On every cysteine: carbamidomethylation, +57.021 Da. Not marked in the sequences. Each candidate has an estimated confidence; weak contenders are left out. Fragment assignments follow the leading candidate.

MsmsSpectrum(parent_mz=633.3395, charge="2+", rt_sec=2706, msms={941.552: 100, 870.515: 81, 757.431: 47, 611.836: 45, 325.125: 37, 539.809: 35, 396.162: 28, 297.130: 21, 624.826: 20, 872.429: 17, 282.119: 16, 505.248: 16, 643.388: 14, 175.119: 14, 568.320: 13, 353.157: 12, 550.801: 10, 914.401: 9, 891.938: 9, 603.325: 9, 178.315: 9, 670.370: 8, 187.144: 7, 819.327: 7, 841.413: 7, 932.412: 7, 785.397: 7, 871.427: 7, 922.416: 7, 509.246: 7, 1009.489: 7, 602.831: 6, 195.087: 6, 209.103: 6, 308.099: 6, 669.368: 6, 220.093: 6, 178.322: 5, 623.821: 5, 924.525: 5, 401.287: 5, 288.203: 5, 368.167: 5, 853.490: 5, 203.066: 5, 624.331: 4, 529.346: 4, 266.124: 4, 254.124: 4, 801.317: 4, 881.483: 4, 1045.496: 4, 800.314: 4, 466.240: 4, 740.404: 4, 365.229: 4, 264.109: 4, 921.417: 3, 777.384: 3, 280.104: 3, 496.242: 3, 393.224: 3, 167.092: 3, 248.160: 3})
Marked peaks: y1 at 175.119 | y2 at 288.203 | y3 at 401.287 | y4 at 529.346 | y5 at 643.388 | y6 at 757.431 | y7 at 870.515 | y8 at 941.552 | y9^2 at 539.809 | y10^2 at 568.320 | b3 at 325.125 | b4 at 396.162 | b5 at 509.246 | y6-NH3 at 740.404 | y7-NH3 at 853.490 | y8-NH3 at 924.525 | a3 at 297.130 | a4 at 368.167 | precursor-H2O^2 at 624.331 | precursor-NH3^2 at 624.826 | int GH-CO at 167.092 | int GH at 195.087 | int HA at 209.103 | int GHA at 266.124
Putative IDs:
1. (carb)-SGHALNNQLLR - leaning
2. (carb)-SGHALNNQLIR - doubtful
Neutral mass: 1264.664 Da

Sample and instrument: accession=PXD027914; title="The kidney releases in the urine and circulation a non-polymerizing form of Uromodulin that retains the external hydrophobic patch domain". Conditions of this sample: organism: Homo sapiens; method: Orbitrap Fusion Lumos, trypsin digest, EThcD. Proteolysis was carried out with trypsin. Which fragmentation method? HCD.